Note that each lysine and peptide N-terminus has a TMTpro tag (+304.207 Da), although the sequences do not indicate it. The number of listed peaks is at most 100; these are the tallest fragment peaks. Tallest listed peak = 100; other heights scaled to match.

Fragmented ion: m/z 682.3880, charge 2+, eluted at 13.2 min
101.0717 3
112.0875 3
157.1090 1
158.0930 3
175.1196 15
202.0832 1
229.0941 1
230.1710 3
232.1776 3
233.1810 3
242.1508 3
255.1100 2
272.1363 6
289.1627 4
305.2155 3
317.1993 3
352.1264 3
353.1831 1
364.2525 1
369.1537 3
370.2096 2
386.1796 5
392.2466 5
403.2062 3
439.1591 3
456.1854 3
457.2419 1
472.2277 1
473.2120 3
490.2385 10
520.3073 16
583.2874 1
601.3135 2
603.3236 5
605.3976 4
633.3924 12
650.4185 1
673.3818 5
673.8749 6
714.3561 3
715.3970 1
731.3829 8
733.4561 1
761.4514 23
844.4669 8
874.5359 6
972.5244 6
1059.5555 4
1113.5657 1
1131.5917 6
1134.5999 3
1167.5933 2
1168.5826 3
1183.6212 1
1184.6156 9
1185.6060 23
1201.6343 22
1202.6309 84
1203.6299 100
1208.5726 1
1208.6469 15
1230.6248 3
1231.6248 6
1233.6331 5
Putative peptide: SQLQISNNR [0.99]
PTMs: only the fixed ones
Chemical formula: C50[13C]7H99N17[15N]2O19
Calculated monoisotopic mass: 1362.7540 Da
Precursor mass error: +5.4 ppm
Matched intensity: 34%
From protein: Desmoplakin (Dsp, E9Q557)
Species: Mus musculus
Precursor neutral mass: 1362.761 Da
Labelled peaks: 175.1196 y1; 289.1627 y2; 403.2062 y3; 490.2385 y4; 603.3236 y5; 731.3829 y6; 844.4669 y7; 972.5244 y8; 392.2466 b1; 520.3073 b2; 633.3924 b3; 761.4514 b4; 874.5359 b5; 157.1090 y1-H2O; 158.0930 y1-NH3; 272.1363 y2-NH3; 386.1796 y3-NH3; 472.2277 y4-H2O; 473.2120 y4-NH3; 714.3561 y6-NH3; 364.2525 a1; 605.3976 a3; 733.4561 a4; 673.3818 p-H2O(2+); 673.8749 p-NH3(2+); 370.2096 internal-QLQ; 101.0717 Imm-Q; 112.0875 Imm-R-NH3; 305.2155 tag ion

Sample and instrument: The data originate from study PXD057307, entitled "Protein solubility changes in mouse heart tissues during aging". Organism(s): Mus musculus. Digested with trypsin. Which instrument and fragmentation? Q Exactive HF and HCD.